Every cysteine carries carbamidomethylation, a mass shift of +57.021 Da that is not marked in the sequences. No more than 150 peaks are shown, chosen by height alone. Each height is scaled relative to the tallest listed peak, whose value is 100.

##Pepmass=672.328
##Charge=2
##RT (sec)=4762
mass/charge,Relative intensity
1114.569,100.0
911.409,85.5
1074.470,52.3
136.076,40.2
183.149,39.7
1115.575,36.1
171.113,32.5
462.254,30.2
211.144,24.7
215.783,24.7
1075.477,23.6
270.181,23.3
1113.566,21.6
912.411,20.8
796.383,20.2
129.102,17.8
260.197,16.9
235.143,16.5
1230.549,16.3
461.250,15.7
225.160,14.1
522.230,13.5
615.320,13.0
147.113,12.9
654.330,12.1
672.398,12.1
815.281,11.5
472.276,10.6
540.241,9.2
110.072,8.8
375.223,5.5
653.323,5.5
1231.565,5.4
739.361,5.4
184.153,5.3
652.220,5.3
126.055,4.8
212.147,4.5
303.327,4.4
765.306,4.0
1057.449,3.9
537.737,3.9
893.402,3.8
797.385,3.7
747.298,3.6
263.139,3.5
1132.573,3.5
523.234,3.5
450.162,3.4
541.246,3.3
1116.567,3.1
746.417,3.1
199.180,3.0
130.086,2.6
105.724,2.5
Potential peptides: {"IGVYN(deam)GNYSDLK": "secure, 99%"}
Modifications: deamidation on N5; Chemical formula: C60H90N14O21; Precursor neutral mass: 1342.641 Da; Stretches of unproven order: I1-G2, N7-Y8
Matched peaks:
147.113,y1
260.197,y2
375.223,y3
462.254,y4
739.361,y6
796.383,y7
911.409,y8
1074.470,y9
537.737,y9^2
171.113,b2
270.181,b3
129.102,y1-H2O
130.086,y1-NH3
893.402,y8-H2O
1057.449,y9-NH3
235.143,internal-VY-CO
263.139,internal-VY
450.162,internal-YN(deam)GN
136.076,immonium Y
797.385,y7+i
912.411,y8+i
1075.477,y9+i

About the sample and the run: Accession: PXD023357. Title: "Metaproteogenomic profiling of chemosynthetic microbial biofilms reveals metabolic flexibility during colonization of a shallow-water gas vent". The sample: organism: microbial mat metagenome (Epsilon- and Gammaproteobacteria); material: filamentous microbial biofilm; setting: shallow-water marine gas vent, about 3 m depth; extract: total protein, Laemmli buffer and urea, in-gel trypsin digest; method: label-free nanoLC-MS/MS, C18, Q Exactive HF, data-dependent acquisition. Digestion protease: trypsin.